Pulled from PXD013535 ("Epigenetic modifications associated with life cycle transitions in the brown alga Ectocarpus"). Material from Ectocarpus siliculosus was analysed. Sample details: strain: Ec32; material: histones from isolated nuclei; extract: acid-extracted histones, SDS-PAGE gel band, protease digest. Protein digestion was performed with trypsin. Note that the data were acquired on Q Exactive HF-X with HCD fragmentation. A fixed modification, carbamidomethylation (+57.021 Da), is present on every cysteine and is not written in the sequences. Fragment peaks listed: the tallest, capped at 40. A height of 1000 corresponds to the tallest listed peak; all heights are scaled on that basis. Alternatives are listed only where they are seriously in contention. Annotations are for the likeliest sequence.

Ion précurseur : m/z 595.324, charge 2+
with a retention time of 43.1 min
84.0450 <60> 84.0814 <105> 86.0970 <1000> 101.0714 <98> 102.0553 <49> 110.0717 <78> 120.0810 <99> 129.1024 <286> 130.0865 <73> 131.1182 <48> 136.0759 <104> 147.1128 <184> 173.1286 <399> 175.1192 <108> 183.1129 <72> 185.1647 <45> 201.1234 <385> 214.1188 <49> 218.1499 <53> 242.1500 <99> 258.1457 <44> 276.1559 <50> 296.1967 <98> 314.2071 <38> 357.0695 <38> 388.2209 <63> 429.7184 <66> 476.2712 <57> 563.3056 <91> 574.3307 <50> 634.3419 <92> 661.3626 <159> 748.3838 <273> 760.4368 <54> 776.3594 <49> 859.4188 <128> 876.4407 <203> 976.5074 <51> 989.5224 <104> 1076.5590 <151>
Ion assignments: 84.0450 imm E-H2O, 84.0814 imm K-NH3, 86.0970 imm L/I, 101.0714 imm Q, 102.0553 imm E, 129.1024 y1-H2O, 130.0865 y1-NH3, 147.1128 y1, 173.1286 a2, 183.1129 b2-H2O, 201.1234 b2, 242.1500 int IQ, 258.1457 y2-H2O, 276.1559 y2, 296.1967 b3-H2O, 314.2071 b3, 429.7184 y8-H2O++, 476.2712 y4, 563.3056 y5, 634.3419 y6, 748.3838 y7, 859.4188 y8-NH3, 876.4407 y8, 989.5224 y9, 1076.5590 y10
Peptide call: ISIQNASSLEK [near certain, 99%]
Elemental formula: C50H88N14O19; Theoretical neutral mass: 1188.6350 Da; Matched intensity: 80%; Bond coverage: 9 of 10; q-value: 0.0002; From protein: Chaperone protein DnaK (dnaK, D1J774); Location: 498-508
Further peaks fit a co-eluting peptide: GGVDTVSSLAQR, 2+, precursor 595.31. Ions: 175.1192 y1, 214.1188 b3, 574.3307 y5, 661.3626 y6, 760.4368 y7, 976.5074 y9